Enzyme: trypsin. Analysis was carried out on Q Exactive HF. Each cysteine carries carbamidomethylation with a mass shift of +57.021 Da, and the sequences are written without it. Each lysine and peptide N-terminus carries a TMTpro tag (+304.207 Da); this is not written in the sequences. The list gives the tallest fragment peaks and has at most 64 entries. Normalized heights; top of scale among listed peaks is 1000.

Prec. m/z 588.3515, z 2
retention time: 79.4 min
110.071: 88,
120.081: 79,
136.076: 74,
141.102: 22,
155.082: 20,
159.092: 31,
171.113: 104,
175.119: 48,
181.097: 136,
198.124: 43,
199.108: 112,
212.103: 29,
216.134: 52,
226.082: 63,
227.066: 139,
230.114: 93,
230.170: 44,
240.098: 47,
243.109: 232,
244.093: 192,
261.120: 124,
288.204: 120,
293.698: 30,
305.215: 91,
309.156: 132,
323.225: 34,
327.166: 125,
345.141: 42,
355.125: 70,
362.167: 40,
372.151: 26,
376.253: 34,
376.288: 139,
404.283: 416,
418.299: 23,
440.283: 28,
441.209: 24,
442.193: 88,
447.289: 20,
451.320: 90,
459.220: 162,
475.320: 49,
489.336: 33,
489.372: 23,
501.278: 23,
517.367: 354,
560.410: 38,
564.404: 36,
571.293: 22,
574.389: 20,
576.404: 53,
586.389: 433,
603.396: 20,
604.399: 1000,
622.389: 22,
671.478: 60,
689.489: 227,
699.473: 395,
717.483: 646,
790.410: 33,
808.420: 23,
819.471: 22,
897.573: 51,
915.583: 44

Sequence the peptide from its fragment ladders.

The 2+ precursor ion, m/z 588.3515, has neutral mass 1174.688 Da.

y ladder (C-terminus first), start = water + proton (19.018):
y2 261.120: +242.102 = a gap that fits N + Q (order open)
y3 362.167: +101.047 = T
y4 459.220: +97.053 = P
Mass difference, last y ion to MH+: 716.48 = a gap of unknown composition

For the b series, read from the N-terminus and start from a proton (1.007):
b1 404.283: +403.276 = V with the terminal +304.21
b2 517.367: +113.084 = L/I
b3 604.399: +87.032 = S
b4 717.483: +113.084 = L/I
b6 915.583: +198.100 = a gap that fits P + T (order open)
Difference between MH+ less water and the last b ion: 242.10 = a gap that fits N + Q (order open)

Putting the steps together: VLSLPT[242.102 Da]. This is not a full sequence. L = Leu or Ile.

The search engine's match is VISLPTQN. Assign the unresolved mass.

QN weighs 242.102, for the gap of 242.102.
The whole peptide comes to 1174.688 Da, against 1174.688 measured.

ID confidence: secure, 99%
Fragment assignments: 171.11 = int PT-CO, 181.10 = int PT-H2O, 199.11 = int PT, 212.10 = int TQ-H2O, 230.11 = int TQ, 243.11 = y2-H2O, 244.09 = y2-NH3, 261.12 = y2, 305.22 = cleaved tag, 309.16 = int PTQ-H2O, 327.17 = int PTQ, 345.14 = y3-NH3, 362.17 = y3, 376.29 = a1, 404.28 = b1, 441.21 = y4-H2O, 442.19 = y4-NH3, 459.22 = y4, 489.37 = a2, 517.37 = b2, 576.40 = a3, 586.39 = b3-H2O, 604.40 = b3, 689.49 = a4, 699.47 = b4-H2O, 717.48 = b4, 897.57 = b6-H2O, 915.58 = b6